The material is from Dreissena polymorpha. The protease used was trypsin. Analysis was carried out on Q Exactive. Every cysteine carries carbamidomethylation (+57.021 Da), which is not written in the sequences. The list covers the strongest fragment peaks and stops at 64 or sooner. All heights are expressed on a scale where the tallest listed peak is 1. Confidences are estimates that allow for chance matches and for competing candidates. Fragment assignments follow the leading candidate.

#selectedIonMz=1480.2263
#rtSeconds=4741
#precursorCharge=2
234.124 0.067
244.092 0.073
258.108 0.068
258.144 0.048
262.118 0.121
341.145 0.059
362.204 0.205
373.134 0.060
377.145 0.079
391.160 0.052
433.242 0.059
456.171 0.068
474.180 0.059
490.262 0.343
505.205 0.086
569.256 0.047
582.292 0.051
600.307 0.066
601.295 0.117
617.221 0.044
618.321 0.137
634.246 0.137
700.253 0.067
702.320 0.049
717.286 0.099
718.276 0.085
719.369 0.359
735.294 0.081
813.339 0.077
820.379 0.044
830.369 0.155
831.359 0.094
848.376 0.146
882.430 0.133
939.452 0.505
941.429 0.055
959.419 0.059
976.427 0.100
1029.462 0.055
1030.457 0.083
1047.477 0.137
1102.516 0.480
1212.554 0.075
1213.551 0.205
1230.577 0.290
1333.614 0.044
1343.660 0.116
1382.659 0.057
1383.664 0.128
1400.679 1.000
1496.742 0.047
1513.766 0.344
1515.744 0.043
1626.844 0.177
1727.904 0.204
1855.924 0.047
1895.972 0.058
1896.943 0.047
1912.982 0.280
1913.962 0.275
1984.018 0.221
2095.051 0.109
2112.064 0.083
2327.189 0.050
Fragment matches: {"y3 +SQK": 362.204, "y4 +A": 433.242, "y5 +G": 490.262, "y6 +Q": 618.321, "y7 +T": 719.369, "y8 +Y": 882.430, "y9 +G": 939.452, "y10 +Y": 1102.516, "y11 +Q": 1230.577, "y12 +L": 1343.660, "y13 +G": 1400.679, "y14 +I": 1513.766, "y15 +L": 1626.844, "y16 +T": 1727.904, "y18 +GQ": 1912.982, "y19 +A": 1984.018, "y20 +Q": 2112.064, "b2 +NF": 262.118, "b3 +D": 377.145, "b4 +Q": 505.205, "b5 +E": 634.246, "b6 +T": 735.294, "b7 +L": 848.376, "b9 +QA": 1047.477, "b12 +GQT": 1333.614, "y2-NH3": 258.144, "y6-H2O": 600.307, "y6-NH3": 601.295, "y11-H2O": 1212.554, "y11-NH3": 1213.551, "y13-H2O": 1382.659, "y13-NH3": 1383.664, "y14-NH3": 1496.742, "y20-NH3": 2095.051, "b5-NH3": 617.221, "b6-H2O": 717.286, "b6-NH3": 718.276, "b7-H2O": 830.369, "b7-NH3": 831.359, "b8-NH3": 959.419, "b9-H2O": 1029.462, "b9-NH3": 1030.457, "a2": 234.124, "a7": 820.379, "internal-DQ": 244.092, "internal-QE": 258.108, "internal-DQE": 373.134, "internal-FDQ": 391.160, "internal-DQET": 474.180}
Sequence: NFDQETLQAGQTLIGLQYGYTQGASQK 99%
PTMs: none | Matched intensity: 88% | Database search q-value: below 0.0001 | Precursor neutral mass: 2958.438 Da | Order taken from the database: N1-F2, G10-Q11, S25-K27